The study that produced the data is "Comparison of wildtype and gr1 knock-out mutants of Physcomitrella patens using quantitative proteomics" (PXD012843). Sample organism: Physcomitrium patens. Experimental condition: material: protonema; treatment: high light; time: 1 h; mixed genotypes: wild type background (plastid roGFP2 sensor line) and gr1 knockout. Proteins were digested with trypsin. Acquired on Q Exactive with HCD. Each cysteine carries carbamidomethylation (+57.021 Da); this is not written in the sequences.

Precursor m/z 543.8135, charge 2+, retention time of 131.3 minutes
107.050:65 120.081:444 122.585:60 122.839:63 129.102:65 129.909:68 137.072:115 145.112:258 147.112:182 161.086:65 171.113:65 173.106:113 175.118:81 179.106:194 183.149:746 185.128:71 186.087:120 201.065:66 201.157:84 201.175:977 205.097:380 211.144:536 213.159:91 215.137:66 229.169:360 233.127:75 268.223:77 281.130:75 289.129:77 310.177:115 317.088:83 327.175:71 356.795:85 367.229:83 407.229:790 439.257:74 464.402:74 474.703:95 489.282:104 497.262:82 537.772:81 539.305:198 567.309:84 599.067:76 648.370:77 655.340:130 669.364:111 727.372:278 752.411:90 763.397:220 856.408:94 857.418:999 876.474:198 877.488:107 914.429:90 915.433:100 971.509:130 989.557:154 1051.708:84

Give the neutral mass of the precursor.
That works out to 1085.612 Da: (m/z − 1.00728) × 2.

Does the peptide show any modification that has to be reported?
The answer is no.

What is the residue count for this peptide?
10 residues in total.

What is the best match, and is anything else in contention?
1. PLLDAGIPYK (confidence 0.99)

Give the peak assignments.
407.229 (y3), 183.149 (a2), 211.144 (b2), 763.397 (y7), 876.474 (y8), 147.112 (y1), 989.557 (y9), 310.177 (y2), 567.309 (b6), 648.370 (y6), 439.257 (b4), 129.102 (y1-H2O)

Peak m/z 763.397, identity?
m/z 763.397 is labelled y7, which refers to the last 7 residues (DAGIPYK), charge 1+.

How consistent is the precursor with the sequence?
Error in ppm: +0.3 (calculated m/z 543.8133).